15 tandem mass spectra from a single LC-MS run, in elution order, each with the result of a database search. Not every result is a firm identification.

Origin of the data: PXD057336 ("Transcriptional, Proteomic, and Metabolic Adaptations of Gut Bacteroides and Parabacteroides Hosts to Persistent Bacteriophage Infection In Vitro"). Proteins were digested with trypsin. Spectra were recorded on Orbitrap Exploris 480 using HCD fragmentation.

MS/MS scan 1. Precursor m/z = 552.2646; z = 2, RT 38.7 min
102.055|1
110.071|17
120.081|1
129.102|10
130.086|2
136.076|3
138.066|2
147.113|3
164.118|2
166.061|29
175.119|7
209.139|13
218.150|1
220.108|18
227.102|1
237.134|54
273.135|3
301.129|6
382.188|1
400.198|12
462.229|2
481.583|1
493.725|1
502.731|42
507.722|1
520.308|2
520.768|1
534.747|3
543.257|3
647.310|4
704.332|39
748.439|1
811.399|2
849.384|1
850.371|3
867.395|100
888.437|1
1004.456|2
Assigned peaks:
  175.119 y1
  273.135 a2
  301.129 b2
  382.188 b3-H2O
  400.198 b3
  543.257 precursor-H2O++
  647.310 y5
  704.332 y6
Putative IDs: {"WNVGDNDKR": "weak"}

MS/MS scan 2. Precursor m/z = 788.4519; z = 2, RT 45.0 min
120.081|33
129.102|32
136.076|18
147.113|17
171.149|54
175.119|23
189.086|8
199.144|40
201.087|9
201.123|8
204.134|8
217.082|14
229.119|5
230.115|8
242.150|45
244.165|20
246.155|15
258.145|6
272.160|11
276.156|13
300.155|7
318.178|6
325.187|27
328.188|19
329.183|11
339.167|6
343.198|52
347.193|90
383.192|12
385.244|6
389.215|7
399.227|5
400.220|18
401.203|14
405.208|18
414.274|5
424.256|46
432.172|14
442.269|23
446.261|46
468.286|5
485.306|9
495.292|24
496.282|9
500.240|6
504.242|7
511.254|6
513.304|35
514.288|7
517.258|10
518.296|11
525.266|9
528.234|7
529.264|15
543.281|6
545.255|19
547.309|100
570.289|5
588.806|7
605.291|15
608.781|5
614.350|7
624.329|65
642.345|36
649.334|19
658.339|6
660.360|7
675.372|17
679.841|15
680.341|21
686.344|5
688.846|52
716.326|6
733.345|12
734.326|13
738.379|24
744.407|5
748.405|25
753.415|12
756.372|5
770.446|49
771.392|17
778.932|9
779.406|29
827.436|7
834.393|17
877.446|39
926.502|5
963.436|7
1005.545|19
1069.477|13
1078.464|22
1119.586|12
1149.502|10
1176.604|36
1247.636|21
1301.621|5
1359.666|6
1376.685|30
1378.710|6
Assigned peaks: no ion series assigned
Putative IDs: none found
A peptide near this m/z would explain some peaks: VVEAGNKEVMITER/2 at m/z 787.92, with y1 175.119, b2 199.144, b3 328.188, b4 399.227, y3 405.208, y4 518.296, b6 570.289, y5 649.334, y6 748.405, y7 877.446, y8 1005.545, y9 1119.586, y10 1176.604, y11 1247.636, y12 1376.685

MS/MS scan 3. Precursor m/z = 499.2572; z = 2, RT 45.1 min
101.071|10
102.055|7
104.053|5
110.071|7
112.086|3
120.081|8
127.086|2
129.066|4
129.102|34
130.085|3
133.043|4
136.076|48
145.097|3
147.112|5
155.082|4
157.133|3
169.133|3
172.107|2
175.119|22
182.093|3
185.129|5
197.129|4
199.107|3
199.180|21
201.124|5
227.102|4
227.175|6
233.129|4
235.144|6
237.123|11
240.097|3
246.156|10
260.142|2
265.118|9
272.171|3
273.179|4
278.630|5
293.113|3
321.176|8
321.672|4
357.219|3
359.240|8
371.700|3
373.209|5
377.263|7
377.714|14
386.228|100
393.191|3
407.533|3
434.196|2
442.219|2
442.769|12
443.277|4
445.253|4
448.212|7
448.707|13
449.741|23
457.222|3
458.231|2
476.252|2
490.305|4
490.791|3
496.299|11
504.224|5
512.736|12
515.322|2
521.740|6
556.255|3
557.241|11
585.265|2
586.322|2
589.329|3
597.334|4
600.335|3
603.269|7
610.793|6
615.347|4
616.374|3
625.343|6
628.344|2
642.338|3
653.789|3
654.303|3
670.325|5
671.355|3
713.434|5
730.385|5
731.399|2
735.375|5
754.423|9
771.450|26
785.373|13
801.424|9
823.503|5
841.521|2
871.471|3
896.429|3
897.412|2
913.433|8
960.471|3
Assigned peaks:
  102.055 imm. E
  110.071 imm. H
  112.086 imm. R-NH3
  175.119 y1
  227.102 b2-NH3
  359.240 y3
  496.299 y4
  625.343 y5
Putative IDs: {"KDEEHAIR": "moderate"}
Likely co-fragmented peptide: AKEFIANPYNDETKPEK/4 at m/z 499.25, with y1 147.112, y3 373.209, b4 476.252, y6 731.399, b8 871.471

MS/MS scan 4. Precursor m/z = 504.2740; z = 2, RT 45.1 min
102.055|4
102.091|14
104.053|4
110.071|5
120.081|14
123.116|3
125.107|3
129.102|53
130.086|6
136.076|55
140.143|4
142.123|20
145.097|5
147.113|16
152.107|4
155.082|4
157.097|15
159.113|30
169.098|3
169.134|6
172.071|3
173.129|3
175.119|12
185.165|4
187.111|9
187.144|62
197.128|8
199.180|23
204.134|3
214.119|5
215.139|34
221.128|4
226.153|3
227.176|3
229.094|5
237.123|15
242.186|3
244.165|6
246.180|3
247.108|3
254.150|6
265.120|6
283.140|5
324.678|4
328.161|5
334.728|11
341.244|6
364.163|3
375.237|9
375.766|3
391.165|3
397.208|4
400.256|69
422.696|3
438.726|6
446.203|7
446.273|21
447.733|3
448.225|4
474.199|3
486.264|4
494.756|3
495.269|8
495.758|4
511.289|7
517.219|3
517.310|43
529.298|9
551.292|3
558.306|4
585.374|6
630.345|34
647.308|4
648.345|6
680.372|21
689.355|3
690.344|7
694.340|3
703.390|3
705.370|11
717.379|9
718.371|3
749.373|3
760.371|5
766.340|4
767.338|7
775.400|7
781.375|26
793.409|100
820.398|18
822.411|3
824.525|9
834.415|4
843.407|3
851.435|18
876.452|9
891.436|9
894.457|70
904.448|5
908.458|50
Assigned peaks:
  102.055 imm. E
  129.102 y1-H2O
  130.086 y1-NH3
  136.076 imm. Y
  147.113 y1
  155.082 internal PG
  187.144 a2
  197.128 b2-H2O
  215.139 b2
  237.123 internal TY-CO
  246.180 y2
  247.108 internal TY-H2O
  254.150 internal PGV
  265.120 internal TY
  397.208 y7++
  400.256 y4
  438.726 y8-H2O++
  447.733 y8++
  495.269 precursor-H2O++
  495.758 precursor-NH3++
  511.289 y5-H2O
  529.298 y5
  630.345 y6
  775.400 y7-H2O
  793.409 y7
  876.452 y8-H2O
  894.457 y8
Putative IDs: {"ITYTEPGVK": "very strong"}
Likely co-fragmented peptide: VGGNYAASLR/2 at m/z 504.27, with b2 157.097, y1 175.119, b3 214.119, b4 328.161, y3 375.237, y4 446.273, y5 517.310, y6 680.372, y8 851.435, y9 908.458

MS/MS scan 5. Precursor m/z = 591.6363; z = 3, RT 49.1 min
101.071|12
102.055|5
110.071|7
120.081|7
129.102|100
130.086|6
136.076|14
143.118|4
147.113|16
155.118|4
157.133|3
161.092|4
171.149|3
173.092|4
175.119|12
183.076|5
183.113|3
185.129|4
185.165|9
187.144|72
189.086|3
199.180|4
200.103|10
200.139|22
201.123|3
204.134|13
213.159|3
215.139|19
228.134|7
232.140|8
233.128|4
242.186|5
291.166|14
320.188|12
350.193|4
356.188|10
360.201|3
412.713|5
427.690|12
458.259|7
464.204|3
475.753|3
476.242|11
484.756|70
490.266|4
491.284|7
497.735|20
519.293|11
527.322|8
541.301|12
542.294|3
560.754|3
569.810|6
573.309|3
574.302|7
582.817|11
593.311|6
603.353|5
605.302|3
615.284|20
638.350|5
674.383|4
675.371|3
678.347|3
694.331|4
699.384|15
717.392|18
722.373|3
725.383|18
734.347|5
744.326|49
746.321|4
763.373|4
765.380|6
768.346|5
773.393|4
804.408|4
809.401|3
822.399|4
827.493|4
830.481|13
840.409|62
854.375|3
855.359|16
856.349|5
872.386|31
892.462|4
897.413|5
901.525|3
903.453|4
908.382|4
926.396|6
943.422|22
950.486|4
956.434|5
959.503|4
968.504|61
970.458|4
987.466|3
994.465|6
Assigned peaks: no ion series assigned
Putative IDs: none found
A peptide near this m/z would explain some peaks: TLKDSFSLSGK/2 at m/z 591.82, with y1 147.113, y2 204.134, b2 215.139, y3 291.166, b4 458.259, y5 491.284, y6 638.350, y7 725.383, y8 840.409, y9 968.504

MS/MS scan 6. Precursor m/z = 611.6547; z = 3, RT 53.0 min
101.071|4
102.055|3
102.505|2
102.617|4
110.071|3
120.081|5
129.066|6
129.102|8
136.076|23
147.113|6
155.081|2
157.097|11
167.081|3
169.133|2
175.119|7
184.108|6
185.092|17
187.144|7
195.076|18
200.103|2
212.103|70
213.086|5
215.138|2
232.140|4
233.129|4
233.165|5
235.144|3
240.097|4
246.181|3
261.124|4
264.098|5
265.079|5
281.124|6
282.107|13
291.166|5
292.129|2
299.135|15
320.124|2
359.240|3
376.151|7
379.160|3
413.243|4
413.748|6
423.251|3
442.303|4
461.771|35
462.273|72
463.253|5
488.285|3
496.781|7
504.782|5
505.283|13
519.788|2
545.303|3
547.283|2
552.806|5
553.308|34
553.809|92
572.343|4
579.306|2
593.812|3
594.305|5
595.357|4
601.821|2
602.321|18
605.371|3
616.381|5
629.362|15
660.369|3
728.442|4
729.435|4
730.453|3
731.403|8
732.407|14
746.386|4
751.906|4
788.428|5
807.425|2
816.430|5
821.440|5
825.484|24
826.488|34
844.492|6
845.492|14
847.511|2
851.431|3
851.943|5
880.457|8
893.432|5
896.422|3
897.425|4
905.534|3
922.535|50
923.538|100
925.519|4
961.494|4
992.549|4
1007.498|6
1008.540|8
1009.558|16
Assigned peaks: no ion series assigned
Putative IDs: none found

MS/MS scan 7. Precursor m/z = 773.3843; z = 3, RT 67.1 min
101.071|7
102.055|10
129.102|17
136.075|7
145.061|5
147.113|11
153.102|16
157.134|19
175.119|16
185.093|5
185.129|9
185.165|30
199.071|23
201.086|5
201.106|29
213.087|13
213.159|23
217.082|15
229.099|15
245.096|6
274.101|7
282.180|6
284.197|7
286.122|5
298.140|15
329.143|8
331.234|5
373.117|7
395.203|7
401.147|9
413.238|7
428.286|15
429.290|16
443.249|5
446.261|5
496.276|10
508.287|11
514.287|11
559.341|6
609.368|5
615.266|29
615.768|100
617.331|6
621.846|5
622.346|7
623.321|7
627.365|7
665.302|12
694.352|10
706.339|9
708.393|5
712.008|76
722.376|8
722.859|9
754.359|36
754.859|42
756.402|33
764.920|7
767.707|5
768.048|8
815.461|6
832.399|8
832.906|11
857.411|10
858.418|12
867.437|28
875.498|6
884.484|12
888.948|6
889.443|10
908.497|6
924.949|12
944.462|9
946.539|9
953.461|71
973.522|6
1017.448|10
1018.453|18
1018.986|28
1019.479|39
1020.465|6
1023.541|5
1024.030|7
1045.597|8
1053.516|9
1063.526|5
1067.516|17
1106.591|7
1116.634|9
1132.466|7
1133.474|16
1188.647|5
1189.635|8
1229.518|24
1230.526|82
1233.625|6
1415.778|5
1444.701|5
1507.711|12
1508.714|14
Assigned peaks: no ion series assigned
Putative IDs: unknown
A peptide near this m/z would explain some peaks: ESVPDC(+57.02)YADLGYR/2 at m/z 772.84, with y1 175.119, b2 217.082, y3 395.203, y4 508.287, y6 694.352, y7 857.411, y8 1017.448, y9 1132.466, y10 1229.518

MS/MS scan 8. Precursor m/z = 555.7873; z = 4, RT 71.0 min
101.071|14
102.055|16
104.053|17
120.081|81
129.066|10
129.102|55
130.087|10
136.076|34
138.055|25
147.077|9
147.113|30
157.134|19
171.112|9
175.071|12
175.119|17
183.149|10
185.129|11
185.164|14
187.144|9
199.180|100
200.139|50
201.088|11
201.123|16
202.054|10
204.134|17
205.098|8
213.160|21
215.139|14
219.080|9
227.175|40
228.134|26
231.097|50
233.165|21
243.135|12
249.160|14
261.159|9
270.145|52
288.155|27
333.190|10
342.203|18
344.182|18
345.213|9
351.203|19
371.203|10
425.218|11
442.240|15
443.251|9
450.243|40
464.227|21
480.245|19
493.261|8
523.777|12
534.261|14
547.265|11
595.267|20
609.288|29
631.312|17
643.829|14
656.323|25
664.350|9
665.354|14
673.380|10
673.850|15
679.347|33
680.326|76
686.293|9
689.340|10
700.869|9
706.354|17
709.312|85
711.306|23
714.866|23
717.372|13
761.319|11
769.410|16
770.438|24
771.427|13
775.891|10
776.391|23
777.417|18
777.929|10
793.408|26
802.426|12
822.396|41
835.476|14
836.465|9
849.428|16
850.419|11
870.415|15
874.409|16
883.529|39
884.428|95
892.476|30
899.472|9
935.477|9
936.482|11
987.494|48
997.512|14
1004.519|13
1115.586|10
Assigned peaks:
  101.071 a2
  102.055 imm. E
  104.053 imm. M
  120.081 imm. F
  129.066 b2
  129.102 y1-H2O
  130.087 y1-NH3
  147.113 y1
  204.134 y2
  351.203 y3
  523.777 y19++++
  643.829 b12++
  665.354 y13-NH3++
  679.347 b13++
  761.319 b7
  874.409 b8
  935.477 b18++
  987.494 b9
  1115.586 b10
Putative IDs: {"AGMTREDLLKGNAEIAAQFGK": "strong"}
Likely co-fragmented peptide: SSLINMMTGR/2 at m/z 555.28, with b2 175.071, y1 175.119, b3 288.155, y3 333.190, y4 464.227, y5 595.267, y6 709.312, y7 822.396

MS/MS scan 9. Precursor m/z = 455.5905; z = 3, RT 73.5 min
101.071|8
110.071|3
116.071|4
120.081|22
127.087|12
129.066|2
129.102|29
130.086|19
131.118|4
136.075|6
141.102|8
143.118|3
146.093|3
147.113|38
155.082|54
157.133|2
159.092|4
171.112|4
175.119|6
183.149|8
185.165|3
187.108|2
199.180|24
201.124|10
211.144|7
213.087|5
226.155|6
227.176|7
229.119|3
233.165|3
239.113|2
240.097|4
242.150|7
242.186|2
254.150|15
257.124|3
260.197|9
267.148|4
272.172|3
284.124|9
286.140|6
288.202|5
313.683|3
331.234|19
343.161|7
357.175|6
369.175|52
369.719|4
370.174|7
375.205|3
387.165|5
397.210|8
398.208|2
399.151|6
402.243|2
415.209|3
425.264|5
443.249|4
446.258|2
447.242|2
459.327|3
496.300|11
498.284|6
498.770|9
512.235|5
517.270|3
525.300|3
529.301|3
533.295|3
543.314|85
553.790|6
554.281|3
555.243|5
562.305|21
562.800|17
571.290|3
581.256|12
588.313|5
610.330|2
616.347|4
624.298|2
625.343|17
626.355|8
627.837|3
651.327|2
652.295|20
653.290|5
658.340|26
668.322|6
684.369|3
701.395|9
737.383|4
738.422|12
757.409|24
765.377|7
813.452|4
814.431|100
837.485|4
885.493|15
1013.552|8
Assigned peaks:
  101.071 a2
  129.066 b2
  129.102 y1-H2O
  130.086 y1-NH3
  136.075 imm. Y
  147.113 y1
  242.150 b3
  375.205 y10+++
  459.327 y4
  498.284 y9++
  553.790 y10-NH3++
  562.305 y10++
  610.330 y11-NH3++
  837.485 y7
Putative IDs: {"GAIQGTSQYIAKK": "weak"}

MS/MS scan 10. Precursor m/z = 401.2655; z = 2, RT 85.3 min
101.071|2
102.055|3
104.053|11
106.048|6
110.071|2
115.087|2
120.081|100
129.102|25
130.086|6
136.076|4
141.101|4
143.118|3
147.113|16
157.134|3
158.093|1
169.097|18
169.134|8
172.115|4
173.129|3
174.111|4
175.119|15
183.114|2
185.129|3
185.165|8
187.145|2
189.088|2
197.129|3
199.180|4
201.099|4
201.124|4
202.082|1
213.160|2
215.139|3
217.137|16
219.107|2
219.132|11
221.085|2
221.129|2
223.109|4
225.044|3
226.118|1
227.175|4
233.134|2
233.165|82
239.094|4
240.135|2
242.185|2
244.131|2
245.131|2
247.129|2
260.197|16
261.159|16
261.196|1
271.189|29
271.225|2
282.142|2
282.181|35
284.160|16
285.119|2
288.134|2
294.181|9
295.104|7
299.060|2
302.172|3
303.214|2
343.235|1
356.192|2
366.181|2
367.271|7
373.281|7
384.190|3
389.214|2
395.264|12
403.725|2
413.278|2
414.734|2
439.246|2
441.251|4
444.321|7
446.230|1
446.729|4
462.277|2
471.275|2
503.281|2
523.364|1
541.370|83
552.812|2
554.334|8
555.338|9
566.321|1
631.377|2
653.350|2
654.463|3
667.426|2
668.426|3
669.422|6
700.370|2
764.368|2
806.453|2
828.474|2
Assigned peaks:
  120.081 imm. F
  129.102 y1-H2O
  130.086 y1-NH3
  141.101 internal PA-CO
  147.113 y1
  157.134 internal AI-CO
  169.097 internal PA
  185.129 internal AI
  199.180 internal IL-CO
  227.175 internal IL
  233.165 a2
  242.185 y2-H2O
  260.197 y2
  261.159 b2
  271.189 y5++
  282.181 internal LPA
  373.281 y3
  395.264 internal LPAI
  444.321 y4
  541.370 y5
Putative IDs: {"FLPAILK": "strong"}

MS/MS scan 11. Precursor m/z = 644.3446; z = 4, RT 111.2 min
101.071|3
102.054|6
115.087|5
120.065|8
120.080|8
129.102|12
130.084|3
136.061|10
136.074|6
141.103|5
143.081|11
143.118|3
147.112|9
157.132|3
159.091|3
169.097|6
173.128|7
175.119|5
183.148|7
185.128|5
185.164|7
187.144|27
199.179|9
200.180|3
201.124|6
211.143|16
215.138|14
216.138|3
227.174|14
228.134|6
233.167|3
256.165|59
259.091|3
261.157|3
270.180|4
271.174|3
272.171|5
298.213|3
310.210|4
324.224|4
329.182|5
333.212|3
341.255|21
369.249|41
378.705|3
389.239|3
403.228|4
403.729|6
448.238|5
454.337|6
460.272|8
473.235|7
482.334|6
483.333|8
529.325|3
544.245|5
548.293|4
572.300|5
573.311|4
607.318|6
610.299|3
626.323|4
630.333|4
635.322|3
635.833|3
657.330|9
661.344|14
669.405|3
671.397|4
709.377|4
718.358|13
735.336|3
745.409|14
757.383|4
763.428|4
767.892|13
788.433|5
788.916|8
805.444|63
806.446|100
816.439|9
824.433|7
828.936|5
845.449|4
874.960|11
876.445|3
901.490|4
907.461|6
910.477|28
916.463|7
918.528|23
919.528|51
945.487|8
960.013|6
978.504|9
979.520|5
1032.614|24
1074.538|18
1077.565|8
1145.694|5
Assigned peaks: no ion series assigned
Putative IDs: not identified
A peptide near this m/z would explain some peaks: AALILPFLDVSK/2 at m/z 643.89, with b2 143.081, y1 147.112, b3 256.165, y3 333.212, b4 369.249, y4 448.238, b5 482.334, y7 805.444, y8 918.528

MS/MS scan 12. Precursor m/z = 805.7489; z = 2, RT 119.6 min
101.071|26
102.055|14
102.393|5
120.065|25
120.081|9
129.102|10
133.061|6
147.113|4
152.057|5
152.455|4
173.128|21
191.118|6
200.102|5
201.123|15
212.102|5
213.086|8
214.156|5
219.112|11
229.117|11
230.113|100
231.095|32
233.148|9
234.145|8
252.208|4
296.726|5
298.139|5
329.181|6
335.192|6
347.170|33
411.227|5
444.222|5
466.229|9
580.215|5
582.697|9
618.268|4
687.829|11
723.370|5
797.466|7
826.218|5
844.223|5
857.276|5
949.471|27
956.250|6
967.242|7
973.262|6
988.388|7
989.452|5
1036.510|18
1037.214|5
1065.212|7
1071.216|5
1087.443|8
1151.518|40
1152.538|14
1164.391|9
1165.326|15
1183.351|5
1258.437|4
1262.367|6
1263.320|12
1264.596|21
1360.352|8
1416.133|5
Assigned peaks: no ion series assigned
Putative IDs: not identified
A peptide near this m/z would explain some peaks: FAQIDSPESGIMTSK/2 at m/z 805.89, with y1 147.113, b2 219.112, y2 234.145, y3 335.192, b3 347.170, y7 723.370, y9 949.471, y11 1151.518

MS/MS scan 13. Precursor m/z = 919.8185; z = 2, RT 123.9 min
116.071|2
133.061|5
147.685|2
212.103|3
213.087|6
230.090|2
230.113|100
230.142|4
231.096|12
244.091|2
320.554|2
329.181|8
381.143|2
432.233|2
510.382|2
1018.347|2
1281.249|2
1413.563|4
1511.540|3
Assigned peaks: no ion series assigned
Putative IDs: unknown

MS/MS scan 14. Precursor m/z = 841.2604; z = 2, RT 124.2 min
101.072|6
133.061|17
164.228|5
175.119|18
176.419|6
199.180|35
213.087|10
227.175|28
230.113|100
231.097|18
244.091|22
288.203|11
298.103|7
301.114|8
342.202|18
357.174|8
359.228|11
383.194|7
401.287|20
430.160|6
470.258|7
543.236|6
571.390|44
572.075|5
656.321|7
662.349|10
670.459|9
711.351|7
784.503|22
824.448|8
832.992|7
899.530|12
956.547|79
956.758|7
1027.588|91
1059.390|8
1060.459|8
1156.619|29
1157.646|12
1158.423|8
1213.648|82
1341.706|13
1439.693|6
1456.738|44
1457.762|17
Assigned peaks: no ion series assigned
Putative IDs: no confident match
A peptide near this m/z would explain some peaks: LLDQGEAGDNVGLLLR/2 at m/z 841.96, with y1 175.119, b2 227.175, y2 288.203, b3 342.202, y3 401.287, b4 470.258, y5 571.390, b6 656.321, y6 670.459, y7 784.503, y8 899.530, y9 956.547, y10 1027.588, y12 1213.648, y13 1341.706, y14 1456.738

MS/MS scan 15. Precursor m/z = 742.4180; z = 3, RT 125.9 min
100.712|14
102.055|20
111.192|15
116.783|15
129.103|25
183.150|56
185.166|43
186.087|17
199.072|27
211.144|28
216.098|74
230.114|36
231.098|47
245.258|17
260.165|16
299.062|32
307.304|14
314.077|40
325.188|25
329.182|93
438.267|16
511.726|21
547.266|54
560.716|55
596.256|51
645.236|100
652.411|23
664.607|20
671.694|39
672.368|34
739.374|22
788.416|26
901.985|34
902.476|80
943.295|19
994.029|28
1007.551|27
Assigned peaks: no ion series assigned
Putative IDs: unknown